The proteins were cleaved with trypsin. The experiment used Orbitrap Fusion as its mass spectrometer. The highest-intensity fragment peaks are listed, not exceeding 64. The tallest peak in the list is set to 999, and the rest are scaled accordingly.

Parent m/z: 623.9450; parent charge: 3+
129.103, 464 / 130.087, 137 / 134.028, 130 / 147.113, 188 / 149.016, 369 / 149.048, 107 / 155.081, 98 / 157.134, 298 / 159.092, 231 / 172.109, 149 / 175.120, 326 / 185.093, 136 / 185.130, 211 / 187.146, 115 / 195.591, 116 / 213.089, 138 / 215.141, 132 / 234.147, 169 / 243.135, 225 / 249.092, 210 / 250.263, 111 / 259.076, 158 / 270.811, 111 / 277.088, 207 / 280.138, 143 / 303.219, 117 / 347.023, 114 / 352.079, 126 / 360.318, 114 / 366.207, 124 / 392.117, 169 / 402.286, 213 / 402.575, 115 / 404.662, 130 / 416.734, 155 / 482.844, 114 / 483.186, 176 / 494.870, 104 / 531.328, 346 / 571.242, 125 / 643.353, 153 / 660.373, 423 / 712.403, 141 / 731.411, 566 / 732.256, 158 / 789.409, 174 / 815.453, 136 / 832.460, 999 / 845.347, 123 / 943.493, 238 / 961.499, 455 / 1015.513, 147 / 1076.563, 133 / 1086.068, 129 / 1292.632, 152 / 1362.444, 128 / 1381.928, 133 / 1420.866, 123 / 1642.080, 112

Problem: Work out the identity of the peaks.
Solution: 175.12: y1, 303.22: y2, 402.29: y3, 531.33: y4, 660.37: y5, 731.41: y6, 366.21: y6++, 832.46: y7, 416.73: y7++, 961.50: y8, 1292.63: y11, 277.09: b2, 392.12: b3, 643.35: y5-NH3, 943.49: y8-H2O, 213.09: b2-CH4SO, 259.08: b2-H2O, 571.24: b6-CH4SO, 732.26: b7-CH4SO, 845.35: b8-CH4SO, 249.09: a2, 215.14: int LE-CO, 243.14: int LE

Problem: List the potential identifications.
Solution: M[Oxidation]EDSVGC[Carboxymethyl]LETAEEVKR, almost certain

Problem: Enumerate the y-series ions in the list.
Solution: y1, y2, y3, y4, y5, y6, y7, y8 and y11.

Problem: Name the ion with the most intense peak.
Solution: Assignment for m/z 832.460: y7, i.e. the last 7 residues (TAEEVKR), charge 1+.

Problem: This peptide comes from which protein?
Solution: Myosin-9 (MYH9, P35579), residues 1373 to 1388.

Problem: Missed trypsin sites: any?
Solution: The chain stayed uncut after K15, which makes 1.